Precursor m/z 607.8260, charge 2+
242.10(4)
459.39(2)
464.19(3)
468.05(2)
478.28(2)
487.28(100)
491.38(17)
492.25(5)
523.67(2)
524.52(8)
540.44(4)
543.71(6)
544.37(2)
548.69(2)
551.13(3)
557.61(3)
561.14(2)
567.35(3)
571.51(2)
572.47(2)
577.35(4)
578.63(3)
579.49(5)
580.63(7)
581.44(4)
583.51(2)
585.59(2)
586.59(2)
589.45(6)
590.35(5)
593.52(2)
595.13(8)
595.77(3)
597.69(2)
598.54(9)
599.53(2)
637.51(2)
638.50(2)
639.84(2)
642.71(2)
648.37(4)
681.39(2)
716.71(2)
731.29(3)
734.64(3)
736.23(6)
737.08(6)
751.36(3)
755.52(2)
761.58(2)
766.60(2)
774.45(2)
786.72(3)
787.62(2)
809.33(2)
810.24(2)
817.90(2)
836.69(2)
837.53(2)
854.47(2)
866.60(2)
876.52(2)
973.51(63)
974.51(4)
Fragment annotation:
- 464.19: y4
- 577.35: y5
- 648.37: y6
- 761.58: y7
- 973.51: y9
- 487.28: y9^2
- 242.10: b3
- 567.35: b6
- 638.50: b7
- 751.36: b8
- 598.54: precursor-H2O^2
- 974.51: y9 isotope
Peptide call: AGIPDLALDMAK 0.99
Intensity explained: 55%
Backbone bonds with an ion: 5 of 11
Precursor neutral mass: 1213.637 Da
Order taken from the database: A1-I3, P4-D5, D9-K12

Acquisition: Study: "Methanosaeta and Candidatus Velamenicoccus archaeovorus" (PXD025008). Sample details: run type: fraction series; organism: Methanosaeta and Candidatus Velamenicoccus archaeovorus (enrichment culture); material: cells; medium: methanogenic medium with limonene as carbon source; fraction: gel slice 10. The protease used was trypsin. Spectra were recorded on LTQ Orbitrap Velos using CID fragmentation. Fragment masses are of low resolution, good to about 0.5 m/z.